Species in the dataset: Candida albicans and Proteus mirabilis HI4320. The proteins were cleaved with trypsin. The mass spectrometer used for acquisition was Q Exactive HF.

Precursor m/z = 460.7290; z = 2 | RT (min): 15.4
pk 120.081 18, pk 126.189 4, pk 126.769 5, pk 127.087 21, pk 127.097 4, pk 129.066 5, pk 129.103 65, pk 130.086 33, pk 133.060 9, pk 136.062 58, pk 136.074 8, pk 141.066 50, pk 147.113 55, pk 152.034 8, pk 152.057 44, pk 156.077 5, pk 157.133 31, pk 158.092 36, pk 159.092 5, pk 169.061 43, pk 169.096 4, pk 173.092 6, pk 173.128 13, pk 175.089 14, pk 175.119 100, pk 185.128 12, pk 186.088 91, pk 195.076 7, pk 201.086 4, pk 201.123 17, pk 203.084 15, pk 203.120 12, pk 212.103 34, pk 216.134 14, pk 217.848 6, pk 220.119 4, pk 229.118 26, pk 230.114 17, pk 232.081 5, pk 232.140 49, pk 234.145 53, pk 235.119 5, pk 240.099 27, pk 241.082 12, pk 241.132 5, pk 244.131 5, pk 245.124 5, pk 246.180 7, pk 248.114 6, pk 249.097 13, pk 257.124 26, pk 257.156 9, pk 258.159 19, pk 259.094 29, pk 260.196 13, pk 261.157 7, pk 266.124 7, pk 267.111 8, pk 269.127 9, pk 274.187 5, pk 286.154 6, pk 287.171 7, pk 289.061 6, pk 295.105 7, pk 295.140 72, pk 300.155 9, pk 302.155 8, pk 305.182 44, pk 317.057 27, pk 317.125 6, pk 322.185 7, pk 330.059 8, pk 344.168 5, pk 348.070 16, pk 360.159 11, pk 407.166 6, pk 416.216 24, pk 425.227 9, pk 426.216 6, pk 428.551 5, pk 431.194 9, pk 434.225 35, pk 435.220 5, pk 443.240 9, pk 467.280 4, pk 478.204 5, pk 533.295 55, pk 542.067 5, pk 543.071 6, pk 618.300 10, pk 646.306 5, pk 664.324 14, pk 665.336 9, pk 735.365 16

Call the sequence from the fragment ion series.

Precursor m/z = 460.7290, charge = 2+, neutral mass = 919.443 Da.

Take water plus a proton (19.018) as the start and read the y series from the C-terminus:
y1 147.113: +128.095 = K
y2 234.145: +87.032 = S
y3 305.182: +71.037 = A
y4 434.225: +129.043 = E
y5 533.295: +99.070 = V
y7 735.365: +202.070 = perhaps A + M, or D + S (order unknown)
Subtracting the last y ion from MH+: 185.09 = perhaps A + N, or G + Q (order unknown)

Here is the b series, read from the N-terminus and starting from a proton (1.007):
b2 186.088: +185.081 = perhaps A + N, or G + Q (order unknown)
b3 257.124: +71.036 = A

Joining the ladders at b 257.124 and y 533.295: 131.04 = M

These singly charged ions give only part of the sequence: {185.081}AMVEASK.

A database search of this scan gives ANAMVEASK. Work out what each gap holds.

185.081: AN, 185.080 by calculation
Its calculated mass is 919.443 Da, and the precursor gives 919.443.

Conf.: 0.99
Peak labels: 129.103 is y1-H2O+, 130.086 is y1-NH3+, 147.113 is y1+, 158.092 is a2+, 169.061 is b2-NH3+, 186.088 is b2+, 216.134 is y2-H2O+, 234.145 is y2+, 240.099 is b3-NH3+, 257.124 is b3+, 287.171 is y3-H2O+, 300.155 is int(VEA), 302.155 is int(AMV), 305.182 is y3+, 317.125 is int(NAM), 360.159 is int(MVE), 416.216 is y4-H2O+, 431.194 is int(AMVE), 434.225 is y4+, 533.295 is y5+, 735.365 is y7+